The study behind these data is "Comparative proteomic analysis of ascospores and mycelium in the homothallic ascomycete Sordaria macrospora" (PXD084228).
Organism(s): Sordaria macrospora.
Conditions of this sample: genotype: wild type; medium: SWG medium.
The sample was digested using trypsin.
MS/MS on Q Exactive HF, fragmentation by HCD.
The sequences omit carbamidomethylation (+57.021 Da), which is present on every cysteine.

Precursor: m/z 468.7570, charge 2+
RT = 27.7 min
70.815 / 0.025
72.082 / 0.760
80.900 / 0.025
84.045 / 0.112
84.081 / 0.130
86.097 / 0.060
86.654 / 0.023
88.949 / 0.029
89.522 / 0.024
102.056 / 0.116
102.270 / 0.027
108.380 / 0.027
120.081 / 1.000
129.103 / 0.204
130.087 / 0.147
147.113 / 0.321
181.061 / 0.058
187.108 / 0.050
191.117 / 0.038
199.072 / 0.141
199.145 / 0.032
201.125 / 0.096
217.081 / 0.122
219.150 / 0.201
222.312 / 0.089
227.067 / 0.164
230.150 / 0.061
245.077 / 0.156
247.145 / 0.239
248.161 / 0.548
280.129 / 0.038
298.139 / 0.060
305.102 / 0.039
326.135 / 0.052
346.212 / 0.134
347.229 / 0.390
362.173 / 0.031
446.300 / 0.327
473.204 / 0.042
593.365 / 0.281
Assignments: 147.113 (y1 +K), 248.161 (y2 +T), 347.229 (y3 +V), 446.300 (y4 +V), 593.365 (y5 +F), 245.077 (b2 +ED), 129.103 (y1-H2O), 130.087 (y1-NH3), 230.150 (y2-H2O), 227.067 (b2-H2O), 326.135 (b3-H2O), 473.204 (b4-H2O), 102.056 (a1), 217.081 (a2), 199.145 (internal VV), 201.125 (internal VT), 219.150 (internal VF-CO), 247.145 (internal VF), 346.212 (internal VFV), 362.173 (internal DVF), 72.082 (immonium V), 84.045 (immonium E-H2O), 84.081 (immonium K-NH3), 120.081 (immonium F)
Best candidate: EDVFVVTK 0.99
PTMs: none
Chemical formula: C43H69N9O14
Calculated mass: 935.4964 Da
Precursor error: +3.3 ppm
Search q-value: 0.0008
Organism: Sordaria macrospora
Precursor neutral mass: 935.499 Da